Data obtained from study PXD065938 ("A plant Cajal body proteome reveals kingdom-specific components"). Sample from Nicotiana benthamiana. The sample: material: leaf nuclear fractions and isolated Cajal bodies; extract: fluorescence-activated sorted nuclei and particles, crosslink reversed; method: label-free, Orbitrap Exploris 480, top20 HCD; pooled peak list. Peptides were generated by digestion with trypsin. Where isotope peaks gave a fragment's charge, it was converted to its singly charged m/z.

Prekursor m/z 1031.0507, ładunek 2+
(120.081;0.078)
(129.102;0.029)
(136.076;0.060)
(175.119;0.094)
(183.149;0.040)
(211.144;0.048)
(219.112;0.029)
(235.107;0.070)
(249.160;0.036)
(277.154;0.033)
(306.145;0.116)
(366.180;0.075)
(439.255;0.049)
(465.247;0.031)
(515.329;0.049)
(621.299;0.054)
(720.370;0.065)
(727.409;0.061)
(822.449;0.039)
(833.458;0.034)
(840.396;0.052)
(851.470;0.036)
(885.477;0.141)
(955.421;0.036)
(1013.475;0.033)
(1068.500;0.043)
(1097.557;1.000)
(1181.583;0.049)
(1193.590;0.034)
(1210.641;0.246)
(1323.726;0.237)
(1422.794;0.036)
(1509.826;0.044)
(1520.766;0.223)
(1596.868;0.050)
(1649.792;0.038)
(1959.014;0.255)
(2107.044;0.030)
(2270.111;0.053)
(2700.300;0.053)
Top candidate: FAFVSSVLLPDGTPDVQLR (confident)
Formula: C95H149N23O28
Monoisotopic mass: 2060.0942 Da
Mass error: -3.6 ppm
Observed mass: 2060.087 Da
Residues whose order the peaks leave open: F1-A2, P10-D11, G12-T13, P14-D15, V16-L18
Ion assignments: 120.08 -> immonium F, 175.12 -> y1, 183.15 -> internal-LP-CO, 211.14 -> internal-LP, 219.11 -> b2, 366.18 -> b3, 439.26 -> internal-LLPD, 465.25 -> b4, 515.33 -> y4, 621.30 -> b6-H2O, 720.37 -> b7-H2O, 727.41 -> y6, 833.46 -> b8-H2O, 851.47 -> b8, 885.48 -> y8, 1097.56 -> y10, 1210.64 -> y11, 1323.73 -> y12, 1422.79 -> y13, 1509.83 -> y14, 1596.87 -> y15